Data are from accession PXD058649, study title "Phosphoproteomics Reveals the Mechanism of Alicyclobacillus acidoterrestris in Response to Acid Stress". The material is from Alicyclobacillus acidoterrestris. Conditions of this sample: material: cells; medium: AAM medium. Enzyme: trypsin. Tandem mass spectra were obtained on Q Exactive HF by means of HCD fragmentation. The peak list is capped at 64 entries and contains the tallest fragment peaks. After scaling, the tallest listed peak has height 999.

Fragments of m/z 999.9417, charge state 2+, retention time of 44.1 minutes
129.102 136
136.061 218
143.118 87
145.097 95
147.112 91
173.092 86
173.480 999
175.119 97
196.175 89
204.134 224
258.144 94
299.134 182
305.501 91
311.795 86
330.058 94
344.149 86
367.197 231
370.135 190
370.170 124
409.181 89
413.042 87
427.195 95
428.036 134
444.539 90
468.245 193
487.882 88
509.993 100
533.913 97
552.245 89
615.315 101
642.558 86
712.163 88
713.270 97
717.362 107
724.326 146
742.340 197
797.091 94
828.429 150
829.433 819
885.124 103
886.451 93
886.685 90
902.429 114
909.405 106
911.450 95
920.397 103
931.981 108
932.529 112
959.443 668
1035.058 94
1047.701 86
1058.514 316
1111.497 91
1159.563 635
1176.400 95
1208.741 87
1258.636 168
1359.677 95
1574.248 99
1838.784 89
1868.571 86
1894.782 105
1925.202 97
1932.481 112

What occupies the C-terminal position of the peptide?
Residue: lysine (K).

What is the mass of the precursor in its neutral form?
Result 1997.869 Da; calc: (m/z − 1.00728) × 2.

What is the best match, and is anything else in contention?
TAGS(ph)AGDTVTVGGETFTYGK
Match confidence: probable
Alternatives: none found

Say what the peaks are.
{"y1": 147.112, "y2": 204.134, "y3": 367.197, "y4": 468.245, "y5": 615.315, "y8": 902.429, "y9": 959.443, "y10": 1058.514, "y11": 1159.563, "y12": 1258.636, "y13": 1359.677, "b2": 173.092, "y1-H2O": 129.102, "b4-H3PO4": 299.134, "b5-H3PO4": 370.170, "b6-H3PO4": 427.195, "b9-H3PO4": 742.340, "a2": 145.097, "internal TVG": 258.144}

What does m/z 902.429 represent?
The ion y8 accounts for m/z 902.429: the last 8 residues (GETFTYGK), charge 1+.